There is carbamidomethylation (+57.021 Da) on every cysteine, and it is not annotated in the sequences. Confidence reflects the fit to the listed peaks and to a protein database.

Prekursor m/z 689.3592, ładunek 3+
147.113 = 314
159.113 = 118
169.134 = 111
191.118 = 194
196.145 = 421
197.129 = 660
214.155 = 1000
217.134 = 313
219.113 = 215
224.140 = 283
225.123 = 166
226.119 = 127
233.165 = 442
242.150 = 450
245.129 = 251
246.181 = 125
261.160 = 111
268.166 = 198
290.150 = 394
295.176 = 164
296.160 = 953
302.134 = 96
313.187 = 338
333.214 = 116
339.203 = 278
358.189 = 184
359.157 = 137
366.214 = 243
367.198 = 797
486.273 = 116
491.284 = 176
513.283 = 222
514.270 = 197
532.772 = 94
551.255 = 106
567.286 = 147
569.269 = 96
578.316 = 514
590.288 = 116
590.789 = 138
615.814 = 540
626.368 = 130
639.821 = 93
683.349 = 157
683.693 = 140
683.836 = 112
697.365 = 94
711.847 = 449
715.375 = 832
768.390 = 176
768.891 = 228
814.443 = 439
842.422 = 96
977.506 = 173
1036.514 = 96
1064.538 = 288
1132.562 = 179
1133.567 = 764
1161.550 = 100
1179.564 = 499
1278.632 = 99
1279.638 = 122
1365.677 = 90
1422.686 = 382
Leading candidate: QLAAFIGSVDSYVHSSASVK (prob. 99%)
Modifications: none
Chemical formula: C92H144N24O30
Theoretical neutral mass: 2065.0480 Da
Intensity explained: 71%
Backbone bonds with an ion: 16 of 19
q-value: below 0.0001
Neutral mass: 2065.056 Da
Fragment ions: y1 147.113; internal AF-CO 191.118; a2 214.155; internal AF 219.113; b2-H2O 224.140; b2-NH3 225.123; internal FI-CO 233.165; b2 242.150; y2 246.181; internal FI 261.160; internal AAF 290.150; b3-H2O 295.176; b3-NH3 296.160; internal SVD 302.134; b3 313.187; y3 333.214; y7^2 358.189; internal GSVD 359.157; b4-H2O 366.214; b4-NH3 367.198; y5 491.284; b5-H2O 513.283; b5-NH3 514.270; y10^2 532.772; y6 578.316; y11^2 590.288; y11^2 M+1 590.789; b6-H2O 626.368; y12^2 639.821; y7-H2O 697.365; y14^2 711.847; y7 715.375; y15^2 768.390; y15^2 M+1 768.891; y8 814.443; y9 977.506; y10 1064.538; y11-H2O 1161.550; y11 1179.564; y12 1278.632; y12 M+1 1279.638; y13 1365.677; y14 1422.686

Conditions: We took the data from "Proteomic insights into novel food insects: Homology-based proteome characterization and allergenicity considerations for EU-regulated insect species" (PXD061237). Dried whole insects milled to powder; heterogeneous phase digestion with trypsin after TCEP reduction and IAA alkylation; nano-HPLC C18 (short 12 min or long 92 min gradient), Q Exactive DDA top 10. Recorded for this sample: material: dried whole insect powder. The peptides result from digestion with trypsin. Analysis was carried out on Q Exactive HF.